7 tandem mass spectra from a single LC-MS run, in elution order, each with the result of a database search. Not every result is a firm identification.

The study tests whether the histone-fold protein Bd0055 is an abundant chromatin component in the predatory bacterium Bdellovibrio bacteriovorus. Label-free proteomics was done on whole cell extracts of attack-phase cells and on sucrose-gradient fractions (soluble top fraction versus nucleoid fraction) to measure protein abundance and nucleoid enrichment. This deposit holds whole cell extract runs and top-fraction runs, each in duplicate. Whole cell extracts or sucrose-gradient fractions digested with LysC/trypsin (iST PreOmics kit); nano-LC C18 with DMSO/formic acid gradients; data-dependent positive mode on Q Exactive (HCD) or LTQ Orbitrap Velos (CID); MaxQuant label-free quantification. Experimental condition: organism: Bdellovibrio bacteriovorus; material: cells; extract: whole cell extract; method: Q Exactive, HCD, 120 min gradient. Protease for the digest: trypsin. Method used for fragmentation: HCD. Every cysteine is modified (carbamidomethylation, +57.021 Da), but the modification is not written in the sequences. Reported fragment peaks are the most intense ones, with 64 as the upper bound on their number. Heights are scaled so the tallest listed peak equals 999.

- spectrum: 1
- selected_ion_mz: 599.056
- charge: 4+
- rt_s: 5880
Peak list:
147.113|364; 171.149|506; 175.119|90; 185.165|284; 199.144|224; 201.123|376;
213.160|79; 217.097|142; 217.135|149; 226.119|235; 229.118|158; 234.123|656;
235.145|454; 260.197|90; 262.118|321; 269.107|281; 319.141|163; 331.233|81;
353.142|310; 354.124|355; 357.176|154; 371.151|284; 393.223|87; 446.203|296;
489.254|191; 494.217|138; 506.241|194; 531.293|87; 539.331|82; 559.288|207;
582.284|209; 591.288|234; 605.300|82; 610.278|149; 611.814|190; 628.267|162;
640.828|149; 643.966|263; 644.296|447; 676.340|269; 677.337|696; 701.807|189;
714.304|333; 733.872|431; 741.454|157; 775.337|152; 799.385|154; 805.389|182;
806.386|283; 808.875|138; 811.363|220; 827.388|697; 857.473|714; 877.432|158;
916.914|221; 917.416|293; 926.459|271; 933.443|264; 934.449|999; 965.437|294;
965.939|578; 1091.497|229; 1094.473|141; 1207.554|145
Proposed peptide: MHPQYGLVIMNNHPNISDAIK selected as M+1 (0.99)
Explained intensity: 29%; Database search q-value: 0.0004; Protein's organism: Bdellovibrio bacteriovorus; Neutral mass: 2392.195 Da (M+1 peak)
Labelled peaks: 147.113 y1 | 260.197 y2 | 269.107 b2 | 331.233 y3 | 446.203 int. PQYG | 489.254 y9-NH3(2+) | 494.217 b4 | 559.288 int. PQYGL | 611.814 y11(2+) | 677.337 y12(2+) | 714.304 b6 | 733.872 y13(2+) | 827.388 b7 | 857.473 y8 | 926.459 b8

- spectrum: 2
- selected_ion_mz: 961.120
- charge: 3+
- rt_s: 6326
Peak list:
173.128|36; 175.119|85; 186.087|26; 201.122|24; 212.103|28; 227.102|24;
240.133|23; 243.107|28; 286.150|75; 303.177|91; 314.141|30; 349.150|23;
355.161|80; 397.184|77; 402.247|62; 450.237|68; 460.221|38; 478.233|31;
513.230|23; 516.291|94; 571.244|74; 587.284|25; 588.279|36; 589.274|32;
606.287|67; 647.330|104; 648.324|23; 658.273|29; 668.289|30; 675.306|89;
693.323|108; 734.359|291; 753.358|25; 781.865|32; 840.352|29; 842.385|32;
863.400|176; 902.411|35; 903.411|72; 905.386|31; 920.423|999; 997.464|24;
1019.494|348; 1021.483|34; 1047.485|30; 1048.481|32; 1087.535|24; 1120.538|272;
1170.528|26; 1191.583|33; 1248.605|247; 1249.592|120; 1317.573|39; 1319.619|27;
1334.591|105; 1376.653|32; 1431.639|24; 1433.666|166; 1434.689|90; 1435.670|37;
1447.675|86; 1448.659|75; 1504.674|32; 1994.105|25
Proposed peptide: GSLGYQSPEQTDAIGGAGATVGESMNVQR selected as M+1 (0.99)
Explained intensity: 81%; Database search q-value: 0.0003; Protein's organism: Bdellovibrio bacteriovorus; Neutral mass: 2880.338 Da (M+1 peak)
Labelled peaks: 173.128 int. SL-CO | 175.119 y1 | 186.087 int. GGA | 201.122 int. SL | 227.102 int. PE | 240.133 b3-H2O | 243.107 int. GGAG | 286.150 y2-NH3 | 303.177 y2 | 349.150 int. GYQ | 355.161 int. PEQ | 402.247 y3 | 450.237 a5 | 460.221 b5-H2O | 478.233 b5 | 516.291 y4 | 587.284 y11-H2O(2+) | 588.279 b6-H2O | 606.287 b6 | 647.330 y5 | 675.306 b7-H2O | 693.323 b7 | 734.359 y6 | 863.400 y7 | 902.411 y8-H2O | 903.411 y8-NH3 | 920.423 y8 | 1019.494 y9 | 1047.485 b10 | 1048.481 b10+i | 1120.538 y10 | 1191.583 y11 | 1248.605 y12 | 1317.573 b13-NH3 | 1319.619 y13 | 1334.591 b13 | 1376.653 y14 | 1433.666 y15 | 1447.675 b14 | 1504.674 b15

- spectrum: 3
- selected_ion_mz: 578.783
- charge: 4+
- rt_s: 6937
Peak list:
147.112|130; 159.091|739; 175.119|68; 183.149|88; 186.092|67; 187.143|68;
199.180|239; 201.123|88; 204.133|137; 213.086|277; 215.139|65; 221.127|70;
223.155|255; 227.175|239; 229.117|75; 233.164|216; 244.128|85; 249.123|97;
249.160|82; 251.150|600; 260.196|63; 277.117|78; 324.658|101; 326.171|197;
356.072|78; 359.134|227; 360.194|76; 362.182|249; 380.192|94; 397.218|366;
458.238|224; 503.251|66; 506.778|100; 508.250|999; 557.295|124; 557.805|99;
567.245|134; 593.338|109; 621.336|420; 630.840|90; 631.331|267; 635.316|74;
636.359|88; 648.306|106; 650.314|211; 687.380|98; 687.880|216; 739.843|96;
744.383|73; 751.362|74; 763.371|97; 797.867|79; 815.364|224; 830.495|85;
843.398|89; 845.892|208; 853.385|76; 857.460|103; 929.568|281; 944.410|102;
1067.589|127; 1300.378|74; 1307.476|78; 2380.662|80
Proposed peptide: HLEQLPDLAHNVETFTM[Oxidation]DGK selected as M+1 (0.99)
Explained intensity: 41%; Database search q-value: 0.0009; Protein's organism: Bdellovibrio bacteriovorus; Neutral mass: 2311.103 Da (M+1 peak)
Labelled peaks: 147.112 y1 | 204.133 y2 | 223.155 a2 | 251.150 b2 | 326.171 int. LPD | 362.182 b3-H2O | 380.192 b3 | 508.250 b4 | 567.245 y5 | 593.338 a5 | 621.336 b5 | 648.306 int. PDLAHN | 650.314 y6-CH4SO | 739.843 y13(2+) | 751.362 y7-CH4SO | 815.364 y7 | 845.892 y15(2+) | 944.410 y8

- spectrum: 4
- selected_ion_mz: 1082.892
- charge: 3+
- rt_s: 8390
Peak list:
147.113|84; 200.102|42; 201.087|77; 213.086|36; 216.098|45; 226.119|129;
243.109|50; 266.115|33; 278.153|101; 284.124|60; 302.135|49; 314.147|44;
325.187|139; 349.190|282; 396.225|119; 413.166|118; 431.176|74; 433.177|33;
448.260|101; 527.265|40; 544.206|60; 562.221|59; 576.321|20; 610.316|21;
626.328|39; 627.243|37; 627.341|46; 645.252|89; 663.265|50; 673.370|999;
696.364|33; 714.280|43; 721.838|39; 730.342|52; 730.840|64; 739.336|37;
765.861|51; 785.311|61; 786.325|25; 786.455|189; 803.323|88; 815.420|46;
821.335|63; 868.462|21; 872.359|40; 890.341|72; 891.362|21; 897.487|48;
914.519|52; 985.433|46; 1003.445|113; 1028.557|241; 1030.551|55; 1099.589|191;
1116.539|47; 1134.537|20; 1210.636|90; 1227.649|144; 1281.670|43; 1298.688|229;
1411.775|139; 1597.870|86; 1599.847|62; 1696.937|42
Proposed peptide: ETAEMTSASILQNTAVSVLAQANQLPQVAMK selected as M+2 (0.98)
Explained intensity: 83%; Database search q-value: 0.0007; Neutral mass: 3245.654 Da (M+2 peak)
Labelled peaks: 147.113 y1 | 200.102 int. AQ | 201.087 int. AE | 213.086 b2-H2O | 216.098 int. NT | 226.119 int. PQ | 243.109 int. QN | 278.153 y2 | 284.124 b3-H2O | 302.135 b3 | 314.147 int. QAN | 325.187 int. PQV | 349.190 y3 | 396.225 int. PQVA | 413.166 b4-H2O | 431.176 b4 | 433.177 int. TAEM | 448.260 y4 | 527.265 int. PQVAM | 544.206 b5-H2O | 562.221 b5 | 576.321 y5 | 645.252 b6-H2O | 663.265 b6 | 673.370 y6 | 786.455 y7 | 803.323 b8-H2O | 821.335 b8 | 897.487 y8-NH3 | 914.519 y8 | 1003.445 b10-H2O | 1028.557 y9 | 1099.589 y10 | 1134.537 b11 | 1210.636 y11-NH3 | 1227.649 y11 | 1281.670 y12-NH3 | 1298.688 y12 | 1411.775 y13 | 1597.870 y15 | 1696.937 y16

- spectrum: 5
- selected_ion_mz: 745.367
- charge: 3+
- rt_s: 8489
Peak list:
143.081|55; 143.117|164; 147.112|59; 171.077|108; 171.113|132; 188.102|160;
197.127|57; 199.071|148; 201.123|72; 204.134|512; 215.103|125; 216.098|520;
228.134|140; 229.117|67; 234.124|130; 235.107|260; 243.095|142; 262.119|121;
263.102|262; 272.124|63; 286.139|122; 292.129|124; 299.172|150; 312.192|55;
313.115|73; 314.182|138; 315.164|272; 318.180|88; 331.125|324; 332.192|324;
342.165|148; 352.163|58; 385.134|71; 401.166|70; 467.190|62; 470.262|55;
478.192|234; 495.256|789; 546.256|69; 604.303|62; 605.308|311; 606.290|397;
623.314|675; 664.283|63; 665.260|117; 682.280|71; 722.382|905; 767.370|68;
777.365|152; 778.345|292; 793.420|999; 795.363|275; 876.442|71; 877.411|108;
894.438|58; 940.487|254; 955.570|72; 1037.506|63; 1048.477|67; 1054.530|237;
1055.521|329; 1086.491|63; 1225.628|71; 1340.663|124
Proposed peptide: NTDFFGLVDGLN[Deamidated]FAVQYQGK (0.55); NTDFFGLVDGLNFAVQYQGK selected as M+1 (0.35)
Protein's organism: Escherichia coli; Neutral mass: 2233.079 Da
Labelled peaks, taking the likeliest candidate: 143.117 int. GL-CO | 147.112 y1 | 171.113 int. GL | 188.102 a2 | 199.071 b2-NH3 | 201.123 int. LN[Deamidated]-CO | 204.134 y2 | 215.103 int. VD | 216.098 b2 | 228.134 int. VQ | 229.117 int. LN[Deamidated] | 235.107 int. DF-CO | 263.102 int. DF | 272.124 int. VDG | 286.139 int. DGL | 292.129 int. QY | 299.172 int. AVQ | 313.115 b3-H2O | 314.182 y3-H2O | 315.164 y3-NH3 | 318.180 int. FGL | 331.125 b3 | 332.192 y3 | 352.163 int. FFG | 401.166 int. DGLN[Deamidated] | 467.190 int. DFFG | 478.192 b4 | 495.256 y4 | 606.290 y5-NH3 | 623.314 y5 | 665.260 b6-NH3 | 682.280 b6 | 722.382 y6 | 767.370 a7 | 778.345 b7-NH3 | 793.420 y7 | 795.363 b7 | 877.411 b8-NH3 | 894.438 b8 | 940.487 y8 | 1048.477 b10-H2O | 1055.521 y9 | 1225.628 y11

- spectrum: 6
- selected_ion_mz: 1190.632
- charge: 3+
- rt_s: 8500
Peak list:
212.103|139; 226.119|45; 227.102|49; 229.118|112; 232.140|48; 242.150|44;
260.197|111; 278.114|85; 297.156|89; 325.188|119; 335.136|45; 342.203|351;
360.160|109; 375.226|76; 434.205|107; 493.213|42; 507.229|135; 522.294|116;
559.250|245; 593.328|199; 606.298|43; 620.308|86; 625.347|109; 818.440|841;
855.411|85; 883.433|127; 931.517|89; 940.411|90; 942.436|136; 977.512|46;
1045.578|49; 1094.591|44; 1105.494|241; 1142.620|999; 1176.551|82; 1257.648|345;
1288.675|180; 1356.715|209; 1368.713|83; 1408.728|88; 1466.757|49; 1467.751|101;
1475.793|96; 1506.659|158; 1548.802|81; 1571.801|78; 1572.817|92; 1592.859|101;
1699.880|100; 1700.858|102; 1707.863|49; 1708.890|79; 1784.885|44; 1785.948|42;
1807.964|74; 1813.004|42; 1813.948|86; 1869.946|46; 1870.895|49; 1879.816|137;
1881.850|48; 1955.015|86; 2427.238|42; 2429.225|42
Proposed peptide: LDIMFVDALNRPWQLGTLQVDPNLPQAFDLK selected as M+2 (0.85); LDIMFVDALNRPWQ[Deamidated]LGTLQVDPNLPQAFDLK selected as M+1 (0.10)
Explained intensity: 66%; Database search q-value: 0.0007; Protein's organism: Bdellovibrio bacteriovorus; Neutral mass: 3568.874 Da (M+2 peak)
Labelled peaks, taking the likeliest candidate: 212.103 int. PN | 226.119 int. PQ | 229.118 b2 | 242.150 int. QL | 260.197 y2 | 297.156 int. PQA | 325.188 int. PNL | 342.203 b3 | 360.160 int. DIM | 375.226 y3 | 493.213 int. MFVD | 507.229 int. DIMF | 522.294 y4 | 559.250 int. PQAFD | 593.328 y5 | 620.308 b5 | 818.440 y7 | 931.517 y8 | 977.512 b17-NH3(2+) | 1045.578 y9 | 1142.620 y10 | 1257.648 y11 | 1288.675 b11 | 1356.715 y12 | 1368.713 b12-NH3 | 1466.757 y13-H2O | 1467.751 y13-NH3 | 1571.801 b13 | 1572.817 b13+i | 1699.880 b14 | 1869.946 b16

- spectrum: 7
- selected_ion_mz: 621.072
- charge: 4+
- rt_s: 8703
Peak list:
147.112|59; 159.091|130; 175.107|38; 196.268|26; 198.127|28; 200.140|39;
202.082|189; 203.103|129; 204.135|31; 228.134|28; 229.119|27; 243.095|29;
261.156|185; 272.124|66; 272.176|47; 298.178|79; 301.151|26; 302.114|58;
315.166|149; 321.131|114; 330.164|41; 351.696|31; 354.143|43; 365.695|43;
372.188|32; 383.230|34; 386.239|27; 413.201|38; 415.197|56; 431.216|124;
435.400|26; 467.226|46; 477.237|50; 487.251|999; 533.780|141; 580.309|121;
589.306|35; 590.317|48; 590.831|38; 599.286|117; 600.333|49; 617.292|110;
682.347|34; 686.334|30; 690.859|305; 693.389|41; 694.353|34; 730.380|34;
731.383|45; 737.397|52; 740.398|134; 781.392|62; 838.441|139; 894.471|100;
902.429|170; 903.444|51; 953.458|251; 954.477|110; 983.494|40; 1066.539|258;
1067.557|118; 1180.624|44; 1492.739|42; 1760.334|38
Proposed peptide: TTLDWLGDVVSNLLDTHIPEGGK selected as M+1 (0.99)
Explained intensity: 78%; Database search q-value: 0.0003; Protein's organism: Bdellovibrio bacteriovorus; Neutral mass: 2480.259 Da (M+1 peak)
Labelled peaks: 147.112 y1 | 159.091 imm(W) | 175.107 a2 | 200.140 int. NL-CO | 202.082 int. SN | 203.103 b2 | 204.135 y2 | 228.134 int. NL | 229.119 int. LD | 261.156 y3 | 272.124 int. GDV | 298.178 b3-H2O | 301.151 int. VSN | 302.114 int. DW | 315.166 int. SNL | 330.164 int. TLD | 354.143 int. DTH | 372.188 y4-H2O | 413.201 b4-H2O | 415.197 int. LDW | 431.216 b4 | 467.226 int. LDTH | 477.237 y9(2+) | 487.251 y5 | 533.780 y10(2+) | 590.317 y11(2+) | 599.286 b5-H2O | 600.333 y6 | 617.292 b5 | 682.347 y13-NH3(2+) | 690.859 y13(2+) | 730.380 b6 | 731.383 y14-H2O(2+) | 737.397 y7 | 740.398 y14(2+) | 838.441 y8 | 902.429 b8 | 953.458 y9 | 983.494 b9-H2O | 1066.539 y10